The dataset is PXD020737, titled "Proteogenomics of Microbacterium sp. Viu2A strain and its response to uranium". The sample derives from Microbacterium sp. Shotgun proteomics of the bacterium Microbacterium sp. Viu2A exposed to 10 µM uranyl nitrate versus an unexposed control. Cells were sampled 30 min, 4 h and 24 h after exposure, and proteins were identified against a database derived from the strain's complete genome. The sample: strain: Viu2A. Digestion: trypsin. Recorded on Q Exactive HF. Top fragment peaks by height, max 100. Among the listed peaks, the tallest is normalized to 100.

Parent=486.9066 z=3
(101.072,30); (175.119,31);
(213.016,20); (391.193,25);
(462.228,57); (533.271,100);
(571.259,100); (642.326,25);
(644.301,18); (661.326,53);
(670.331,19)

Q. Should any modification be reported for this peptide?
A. The answer is no.

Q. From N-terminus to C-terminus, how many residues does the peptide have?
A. Residue count: 13.

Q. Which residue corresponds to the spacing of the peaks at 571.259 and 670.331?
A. Peak-to-peak difference 99.072; matches valine (V), residue mass 99.068.

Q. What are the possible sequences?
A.
- NDRGQVQQAATDR (almost certain, 99%)

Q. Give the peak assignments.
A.
101.072 immonium Q
175.119 y1
391.193 y3
462.228 y4
533.271 y5
571.259 b5
644.301 y6-NH3
661.326 y6
670.331 b6